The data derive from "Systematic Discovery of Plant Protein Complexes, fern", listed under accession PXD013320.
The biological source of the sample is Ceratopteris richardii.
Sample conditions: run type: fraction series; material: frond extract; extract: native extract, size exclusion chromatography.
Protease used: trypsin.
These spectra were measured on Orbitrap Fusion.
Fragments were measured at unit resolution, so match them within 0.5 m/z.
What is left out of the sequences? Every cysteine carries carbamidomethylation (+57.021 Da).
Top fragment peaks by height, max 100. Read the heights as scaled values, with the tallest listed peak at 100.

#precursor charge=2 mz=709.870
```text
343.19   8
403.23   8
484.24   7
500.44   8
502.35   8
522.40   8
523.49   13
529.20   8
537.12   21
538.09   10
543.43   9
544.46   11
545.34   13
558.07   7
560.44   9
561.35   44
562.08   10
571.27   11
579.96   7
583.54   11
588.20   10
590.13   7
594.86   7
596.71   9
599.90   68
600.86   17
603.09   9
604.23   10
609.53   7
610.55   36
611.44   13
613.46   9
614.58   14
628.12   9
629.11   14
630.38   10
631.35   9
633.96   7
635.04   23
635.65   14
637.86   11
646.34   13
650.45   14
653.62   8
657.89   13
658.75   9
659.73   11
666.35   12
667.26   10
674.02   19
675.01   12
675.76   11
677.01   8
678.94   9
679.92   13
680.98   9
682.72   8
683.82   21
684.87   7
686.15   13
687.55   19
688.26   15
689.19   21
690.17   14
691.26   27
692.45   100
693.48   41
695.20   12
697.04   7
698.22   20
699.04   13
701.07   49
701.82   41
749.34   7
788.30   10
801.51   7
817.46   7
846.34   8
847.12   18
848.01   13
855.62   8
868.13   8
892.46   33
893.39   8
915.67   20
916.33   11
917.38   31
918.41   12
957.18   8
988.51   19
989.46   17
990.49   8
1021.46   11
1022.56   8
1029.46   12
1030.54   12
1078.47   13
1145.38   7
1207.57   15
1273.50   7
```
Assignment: YGPIAEVWLDGAK (prob. 90%)
PTMs: none
Elemental formula: C67H99N15O19
Monoisotopic mass: 1417.7242 Da
Explained intensity: 20%
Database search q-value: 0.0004
From protein: alpha-L-fucosidase (KP509_02G075700, A0A8T2V7F2)
Organism: Ceratopteris richardii
Peak labels:
403.23 a4
484.24 b5-18
502.35 b5
599.90 y11(2+)
689.19 y6
701.07 prec-18(2+)
701.82 prec-17(2+)
788.30 y7
916.33 b8
917.38 y8
918.41 y8+i
988.51 y9
1029.46 b9